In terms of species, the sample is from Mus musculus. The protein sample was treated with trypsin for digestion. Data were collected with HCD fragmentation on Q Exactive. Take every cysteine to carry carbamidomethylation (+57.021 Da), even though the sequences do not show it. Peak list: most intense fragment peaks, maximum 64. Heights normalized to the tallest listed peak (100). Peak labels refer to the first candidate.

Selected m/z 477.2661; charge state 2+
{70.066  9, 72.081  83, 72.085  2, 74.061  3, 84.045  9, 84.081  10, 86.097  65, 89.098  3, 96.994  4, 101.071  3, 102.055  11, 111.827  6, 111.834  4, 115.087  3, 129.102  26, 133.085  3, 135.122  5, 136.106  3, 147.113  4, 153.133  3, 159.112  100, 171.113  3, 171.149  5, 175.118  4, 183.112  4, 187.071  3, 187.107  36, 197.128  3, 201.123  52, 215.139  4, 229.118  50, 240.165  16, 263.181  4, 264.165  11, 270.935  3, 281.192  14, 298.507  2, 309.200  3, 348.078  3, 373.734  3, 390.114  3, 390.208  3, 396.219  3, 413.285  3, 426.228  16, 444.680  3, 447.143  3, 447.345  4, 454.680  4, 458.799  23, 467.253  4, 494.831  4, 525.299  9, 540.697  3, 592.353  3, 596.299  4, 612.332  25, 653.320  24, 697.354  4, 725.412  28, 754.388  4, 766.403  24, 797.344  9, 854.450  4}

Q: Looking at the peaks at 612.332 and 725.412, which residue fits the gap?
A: Between the peaks lies a gap of 113.080, matching leucine or isoleucine (L/I), for which the residue mass is 113.084.

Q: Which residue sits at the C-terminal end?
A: That is lysine (K).

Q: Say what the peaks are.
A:
y_1 +K[+6.0201] 153.13
y_2 +S 240.17
y_4 +GE 426.23
y_5 +V 525.30
y_6 +S 612.33
y_7 +L 725.41
y_8 +E 854.45
b_2 +VE 229.12
y_1-H2O 135.12
y_1-NH3 136.11
a_2 201.12
internal SV-CO 159.11
internal GE 187.07
internal SV 187.11
V immonium 72.08
E-H2O immonium 84.05
L/I immonium 86.10
E immonium 102.06

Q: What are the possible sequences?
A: VELSVGESK[+6.0201] (prob. 99%)